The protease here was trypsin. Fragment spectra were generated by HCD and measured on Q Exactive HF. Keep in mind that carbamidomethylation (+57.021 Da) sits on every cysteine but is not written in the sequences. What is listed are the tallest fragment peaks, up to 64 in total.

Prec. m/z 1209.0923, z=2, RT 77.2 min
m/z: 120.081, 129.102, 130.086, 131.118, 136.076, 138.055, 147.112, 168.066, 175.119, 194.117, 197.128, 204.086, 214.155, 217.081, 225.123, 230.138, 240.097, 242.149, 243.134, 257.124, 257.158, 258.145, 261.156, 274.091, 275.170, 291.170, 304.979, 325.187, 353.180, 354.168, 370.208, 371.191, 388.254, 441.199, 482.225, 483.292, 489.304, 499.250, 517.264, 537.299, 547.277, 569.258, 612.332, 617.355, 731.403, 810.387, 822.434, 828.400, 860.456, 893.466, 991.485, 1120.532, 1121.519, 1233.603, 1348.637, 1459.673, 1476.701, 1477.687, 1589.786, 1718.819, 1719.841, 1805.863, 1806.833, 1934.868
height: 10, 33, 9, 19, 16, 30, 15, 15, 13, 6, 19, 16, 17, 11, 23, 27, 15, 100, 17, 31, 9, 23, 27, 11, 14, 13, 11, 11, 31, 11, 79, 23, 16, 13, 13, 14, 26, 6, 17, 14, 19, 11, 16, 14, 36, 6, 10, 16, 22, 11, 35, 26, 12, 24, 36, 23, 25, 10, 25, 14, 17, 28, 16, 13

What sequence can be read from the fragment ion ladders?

Precursor m/z 1209.0923, charge 2+, neutral mass 2416.170 Da.

The y series goes from the C-terminus, and its starting value is water plus a proton (19.018):
y1 147.112: +128.094 = K
y2 275.170: +128.058 = Q
y3 388.254: +113.084 = L/I
y4 489.304: +101.050 = T
y5 617.355: +128.051 = Q
y6 731.403: +114.048 = N
y7 860.456: +129.053 = E
y8 991.485: +131.029 = M
y9 1120.532: +129.047 = E
y10 1233.603: +113.071 = L/I
y11 1348.637: +115.034 = D
y12 1476.701: +128.064 = Q
y13 1589.786: +113.085 = L/I
y14 1718.819: +129.033 = E
y15 1805.863: +87.044 = S
From the last y ion to the whole peptide (MH+): 611.31 = a stretch of undetermined residues

Reading the b ions from the N-terminus, with a proton (1.007) as the start:
b2 242.149: +241.142 = a gap that fits L/I + Q (order open)
b3 370.208: +128.059 = Q
b4 483.292: +113.084 = L/I
b5 612.332: +129.040 = E
b7 828.400: +216.068 = a gap that fits D + T, or E + S (order open)

That gives <241.142>QLESELQDLEMENQTLQK; these steps do not settle the rest. Read L as L or I.

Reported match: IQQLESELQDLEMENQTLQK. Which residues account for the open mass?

Gap 241.142 -> IQ (241.143)
The whole peptide comes to 2416.179 Da, against 2416.170 measured.

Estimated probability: 0.99
Identified fragments: 129.102 (y1-18); 130.086 (y1-17); 147.112 (y1); 214.155 (a2); 217.081 (int ES); 225.123 (b2-17); 242.149 (b2); 243.134 (int LE); 257.124 (int QQ); 258.145 (y2-17); 275.170 (y2); 353.180 (b3-17); 370.208 (b3); 371.191 (int QLE); 388.254 (y3); 483.292 (b4); 489.304 (y4); 499.250 (int QQLE); 612.332 (b5); 617.355 (y5); 731.403 (y6); 810.387 (b7-18); 828.400 (b7); 860.456 (y7); 991.485 (y8); 1120.532 (y9); 1233.603 (y10); 1348.637 (y11); 1459.673 (y12-17); 1476.701 (y12); 1589.786 (y13); 1718.819 (y14); 1805.863 (y15); 1934.868 (y16)